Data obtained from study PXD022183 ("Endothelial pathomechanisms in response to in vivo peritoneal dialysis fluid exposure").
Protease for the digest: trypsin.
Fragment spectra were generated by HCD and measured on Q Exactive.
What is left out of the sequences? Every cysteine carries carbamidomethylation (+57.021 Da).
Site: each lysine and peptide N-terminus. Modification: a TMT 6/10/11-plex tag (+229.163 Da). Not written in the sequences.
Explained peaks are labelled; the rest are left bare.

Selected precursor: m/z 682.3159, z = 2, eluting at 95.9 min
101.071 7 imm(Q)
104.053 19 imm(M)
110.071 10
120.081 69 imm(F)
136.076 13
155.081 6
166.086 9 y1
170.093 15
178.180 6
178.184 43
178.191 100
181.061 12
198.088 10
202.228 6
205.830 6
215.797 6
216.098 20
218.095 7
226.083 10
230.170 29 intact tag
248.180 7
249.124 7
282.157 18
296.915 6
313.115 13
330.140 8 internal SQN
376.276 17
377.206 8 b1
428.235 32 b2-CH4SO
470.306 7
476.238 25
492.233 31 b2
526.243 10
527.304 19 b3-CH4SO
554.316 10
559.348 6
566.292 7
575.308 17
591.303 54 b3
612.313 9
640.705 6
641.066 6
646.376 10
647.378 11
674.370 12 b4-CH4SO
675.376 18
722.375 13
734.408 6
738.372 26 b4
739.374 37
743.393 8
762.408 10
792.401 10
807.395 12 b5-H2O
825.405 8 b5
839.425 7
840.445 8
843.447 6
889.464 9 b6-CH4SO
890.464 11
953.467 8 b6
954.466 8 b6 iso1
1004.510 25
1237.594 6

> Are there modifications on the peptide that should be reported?
Yes, the peptide is modified: oxidation on M1.

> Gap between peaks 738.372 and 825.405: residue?
With a residue mass of 87.032, serine (S) matches the gap of 87.033.

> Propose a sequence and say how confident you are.
  M(+15.99)DVFSQNMF (0.99)